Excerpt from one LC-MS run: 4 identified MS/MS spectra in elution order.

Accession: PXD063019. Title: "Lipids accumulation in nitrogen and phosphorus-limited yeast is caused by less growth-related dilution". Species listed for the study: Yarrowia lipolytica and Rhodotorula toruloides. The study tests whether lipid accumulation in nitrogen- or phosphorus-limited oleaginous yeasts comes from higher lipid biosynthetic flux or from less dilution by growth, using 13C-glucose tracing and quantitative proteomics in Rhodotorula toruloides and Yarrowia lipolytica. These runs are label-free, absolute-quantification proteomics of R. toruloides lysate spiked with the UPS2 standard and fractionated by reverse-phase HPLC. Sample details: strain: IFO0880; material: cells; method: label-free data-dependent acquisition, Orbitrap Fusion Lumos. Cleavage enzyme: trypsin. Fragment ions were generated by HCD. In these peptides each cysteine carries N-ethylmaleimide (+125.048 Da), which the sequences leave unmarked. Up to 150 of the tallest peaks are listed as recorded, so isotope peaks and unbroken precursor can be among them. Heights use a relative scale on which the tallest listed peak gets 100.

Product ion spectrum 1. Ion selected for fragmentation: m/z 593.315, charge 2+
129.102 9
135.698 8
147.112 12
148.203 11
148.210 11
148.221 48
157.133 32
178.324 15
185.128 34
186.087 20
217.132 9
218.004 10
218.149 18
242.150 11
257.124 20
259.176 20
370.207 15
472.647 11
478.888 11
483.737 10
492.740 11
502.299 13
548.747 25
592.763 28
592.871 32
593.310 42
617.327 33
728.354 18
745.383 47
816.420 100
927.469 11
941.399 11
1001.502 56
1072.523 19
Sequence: LAGQAQDGGAVAK [near certain, 99%]
Mods: none
Calculated mass: 1184.6149 Da
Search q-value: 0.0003
Peak labels: 129.102 (y1-H2O); 147.112 (y1); 157.133 (a2); 185.128 (b2); 186.087 (GQ internal); 218.149 (y2); 242.150 (b3); 257.124 (AGQ internal); 370.207 (b4); 492.740 (y11-NH3^2); 502.299 (y6); 593.310 (prec^2); 617.327 (y7); 728.354 (y8-NH3); 745.383 (y8); 816.420 (y9); 927.469 (y10-NH3); 1001.502 (y11); 1072.523 (y12)

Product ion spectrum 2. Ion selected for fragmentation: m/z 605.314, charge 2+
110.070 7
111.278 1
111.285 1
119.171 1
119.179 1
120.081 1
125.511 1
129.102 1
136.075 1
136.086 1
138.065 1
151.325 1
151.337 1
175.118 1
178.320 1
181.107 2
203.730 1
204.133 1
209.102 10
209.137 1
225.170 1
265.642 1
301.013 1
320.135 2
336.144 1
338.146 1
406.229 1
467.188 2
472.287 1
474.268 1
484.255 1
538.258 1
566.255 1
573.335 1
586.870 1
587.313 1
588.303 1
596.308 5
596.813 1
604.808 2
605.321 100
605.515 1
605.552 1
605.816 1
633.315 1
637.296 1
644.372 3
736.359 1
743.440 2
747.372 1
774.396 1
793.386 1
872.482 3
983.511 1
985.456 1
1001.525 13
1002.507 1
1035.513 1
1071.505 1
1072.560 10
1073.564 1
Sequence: HAEEVAVGIER [near certain, 99%]
Mods: none
Calculated mass: 1208.6149 Da
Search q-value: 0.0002
Peak labels: 110.070 (Imm-H); 175.118 (y1); 181.107 (a2); 209.102 (b2); 320.135 (b3-H2O); 338.146 (b3); 467.188 (b4); 474.268 (y4); 538.258 (a5); 566.255 (b5); 573.335 (y5); 596.308 (prec-H2O^2); 596.813 (prec-H2O^2 M+1); 637.296 (b6); 644.372 (y6); 736.359 (b7); 743.440 (y7); 793.386 (b8); 872.482 (y8); 983.511 (y9-H2O); 1001.525 (y9); 1035.513 (b10); 1072.560 (y10); 1073.564 (y10 M+1)

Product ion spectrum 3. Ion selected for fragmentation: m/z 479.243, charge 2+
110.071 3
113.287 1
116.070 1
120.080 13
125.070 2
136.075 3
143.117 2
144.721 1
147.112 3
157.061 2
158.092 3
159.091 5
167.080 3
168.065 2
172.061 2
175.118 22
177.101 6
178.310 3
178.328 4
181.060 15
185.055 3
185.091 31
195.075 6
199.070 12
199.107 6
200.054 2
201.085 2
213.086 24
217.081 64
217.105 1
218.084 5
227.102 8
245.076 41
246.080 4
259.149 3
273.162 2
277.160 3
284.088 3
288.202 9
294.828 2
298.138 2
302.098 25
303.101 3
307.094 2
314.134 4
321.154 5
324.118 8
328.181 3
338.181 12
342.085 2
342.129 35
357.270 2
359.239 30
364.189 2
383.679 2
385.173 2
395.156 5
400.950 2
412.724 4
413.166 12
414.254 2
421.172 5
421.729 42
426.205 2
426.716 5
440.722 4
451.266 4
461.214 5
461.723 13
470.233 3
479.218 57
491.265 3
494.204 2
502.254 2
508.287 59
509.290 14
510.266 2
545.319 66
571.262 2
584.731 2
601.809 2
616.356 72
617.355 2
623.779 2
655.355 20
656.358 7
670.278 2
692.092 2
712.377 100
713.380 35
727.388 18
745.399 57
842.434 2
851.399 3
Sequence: DPEAWALR [near certain, 99%]
Mods: none
Calculated mass: 956.4716 Da
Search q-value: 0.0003
Peak labels: 158.092 (y1-NH3); 159.091 (Imm-W); 175.118 (y1); 185.091 (a2); 195.075 (b2-H2O); 199.107 (PE-CO internal); 201.085 (EA internal); 213.086 (b2); 227.102 (PE internal); 273.162 (y4^2); 288.202 (y2); 298.138 (PEA internal); 314.134 (a3); 324.118 (b3-H2O); 342.129 (b3); 359.239 (y3); 385.173 (a4); 395.156 (b4-H2O); 412.724 (y7-H2O^2); 413.166 (b4); 421.729 (y7^2); 470.233 (prec-H2O^2); 545.319 (y4); 616.356 (y5); 617.355 (y5 M+1); 670.278 (b6); 727.388 (y6-H2O); 745.399 (y6)

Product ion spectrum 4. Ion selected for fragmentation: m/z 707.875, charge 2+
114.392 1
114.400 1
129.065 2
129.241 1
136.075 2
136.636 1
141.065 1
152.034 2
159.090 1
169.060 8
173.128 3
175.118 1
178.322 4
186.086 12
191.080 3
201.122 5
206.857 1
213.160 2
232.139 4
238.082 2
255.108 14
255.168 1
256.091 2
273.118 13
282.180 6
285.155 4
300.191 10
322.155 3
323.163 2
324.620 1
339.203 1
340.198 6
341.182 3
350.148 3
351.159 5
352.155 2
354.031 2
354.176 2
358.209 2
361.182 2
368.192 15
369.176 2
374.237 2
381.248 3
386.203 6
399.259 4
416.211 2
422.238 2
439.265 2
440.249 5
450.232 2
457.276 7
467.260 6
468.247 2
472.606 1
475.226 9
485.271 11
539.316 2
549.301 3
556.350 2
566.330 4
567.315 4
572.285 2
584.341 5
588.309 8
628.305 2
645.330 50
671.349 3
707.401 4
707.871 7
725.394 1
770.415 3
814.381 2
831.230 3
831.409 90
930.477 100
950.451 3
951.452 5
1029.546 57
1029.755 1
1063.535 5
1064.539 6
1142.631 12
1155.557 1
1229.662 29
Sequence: GQSLVVWGINEGR [near certain, 99%]
Mods: none
Calculated mass: 1413.7365 Da
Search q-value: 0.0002
Peak labels: 159.090 (Imm-W); 169.060 (b2-NH3); 173.128 (SL-CO internal); 175.118 (y1); 186.086 (b2); 201.122 (SL internal); 213.160 (LV internal); 232.139 (y2); 255.108 (b3-H2O); 256.091 (b3-NH3); 273.118 (b3); 282.180 (SLV-H2O internal); 285.155 (GIN internal); 300.191 (SLV internal); 358.209 (a4); 361.182 (y3); 368.192 (b4-H2O); 369.176 (b4-NH3); 386.203 (b4); 399.259 (SLVV internal); 416.211 (y7^2); 457.276 (a5); 467.260 (b5-H2O); 468.247 (b5-NH3); 475.226 (y4); 485.271 (b5); 566.330 (b6-H2O); 567.315 (b6-NH3); 584.341 (b6); 588.309 (y5); 628.305 (y6-NH3); 645.330 (y6); 707.871 (prec^2); 770.415 (b7); 814.381 (y7-NH3); 831.409 (y7); 930.477 (y8); 1029.546 (y9); 1142.631 (y10); 1229.662 (y11)